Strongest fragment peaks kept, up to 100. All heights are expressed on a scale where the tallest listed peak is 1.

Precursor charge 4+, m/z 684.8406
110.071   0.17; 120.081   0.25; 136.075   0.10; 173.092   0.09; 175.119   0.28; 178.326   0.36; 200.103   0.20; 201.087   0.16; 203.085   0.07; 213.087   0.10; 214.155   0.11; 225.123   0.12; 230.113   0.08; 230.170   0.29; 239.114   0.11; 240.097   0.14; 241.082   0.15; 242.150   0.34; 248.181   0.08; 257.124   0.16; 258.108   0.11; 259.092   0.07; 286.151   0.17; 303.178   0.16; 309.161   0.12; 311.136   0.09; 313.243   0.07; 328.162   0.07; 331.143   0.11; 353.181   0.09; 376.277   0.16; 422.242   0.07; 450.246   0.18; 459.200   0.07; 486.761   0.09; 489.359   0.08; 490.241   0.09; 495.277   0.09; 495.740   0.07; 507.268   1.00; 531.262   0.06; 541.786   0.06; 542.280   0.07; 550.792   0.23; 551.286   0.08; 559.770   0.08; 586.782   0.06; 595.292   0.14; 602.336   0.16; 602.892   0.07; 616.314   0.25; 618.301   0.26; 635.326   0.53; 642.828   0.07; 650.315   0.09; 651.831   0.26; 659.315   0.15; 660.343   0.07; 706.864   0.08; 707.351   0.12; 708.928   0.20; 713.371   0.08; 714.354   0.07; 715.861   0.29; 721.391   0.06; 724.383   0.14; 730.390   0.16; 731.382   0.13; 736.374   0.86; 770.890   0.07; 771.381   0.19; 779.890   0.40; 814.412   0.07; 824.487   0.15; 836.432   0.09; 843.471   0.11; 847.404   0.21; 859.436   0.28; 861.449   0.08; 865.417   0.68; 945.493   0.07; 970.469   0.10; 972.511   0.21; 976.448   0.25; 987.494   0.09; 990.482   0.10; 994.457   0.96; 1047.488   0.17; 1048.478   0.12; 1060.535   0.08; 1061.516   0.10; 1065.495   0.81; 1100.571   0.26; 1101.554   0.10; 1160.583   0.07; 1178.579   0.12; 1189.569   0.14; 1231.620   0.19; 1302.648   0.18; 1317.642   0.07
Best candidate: LQEDK(+229.16)EQMAQQLAEETQGFQR (confidence 99%)
Modifications: a TMT 6/10/11-plex tag on K5 | Formula: C112[13C]4H187N32[15N]O41S | Calculated monoisotopic mass: 2735.3387 Da | Matched intensity: 74% | Cleavages seen: 17 of 20 | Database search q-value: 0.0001 | Source protein: Plectin (PLEC, Q15149) | Organism: Homo sapiens | Residues whose order the peaks leave open: L1-Q2, E3-K5
Peaks accounted for:
120.081	imm. F
173.092	internal AE-28
175.119	y1
200.103	internal AQ
201.087	internal AE
203.085	internal MA
214.155	a2
225.123	b2-17
230.113	internal TQ
230.170	intact tag
240.097	internal QE-18
241.082	internal EE-18
242.150	b2
257.124	internal QQ
258.108	internal QE
259.092	internal EE
286.151	y2-17
303.178	y2
328.162	internal AQQ
331.143	internal QMA
353.181	b3-18
422.242	b5(2+)
450.246	y3
459.200	internal QMAQ
486.761	b6(2+)
490.241	y4-17
507.268	y4
541.786	b7-18(2+)
542.280	b7-17(2+)
550.792	b7(2+)
602.336	internal EDK(+229.16)
616.314	b8(2+)
618.301	y5-17
635.326	y5
642.828	b9-18(2+)
651.831	b9(2+)
707.351	b10-17(2+)
715.861	b10(2+)
730.390	internal QEDK(+229.16)
736.374	y6
770.890	b11-18(2+)
771.381	b11-17(2+)
779.890	b11(2+)
836.432	b12(2+)
843.471	b5
847.404	y7-18
865.417	y7
972.511	b6
976.448	y8-18
994.457	y8
1047.488	y9-18
1048.478	y9-17
1065.495	y9
1100.571	b7
1178.579	y10
1231.620	b8
1302.648	b9

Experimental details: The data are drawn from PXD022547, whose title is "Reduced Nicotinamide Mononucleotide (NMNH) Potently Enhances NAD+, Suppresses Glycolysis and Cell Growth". Taxon: Homo sapiens. Experimental condition: material: cultured cells. The proteins were cleaved with trypsin. How were the spectra acquired? On Orbitrap Fusion Lumos, using HCD.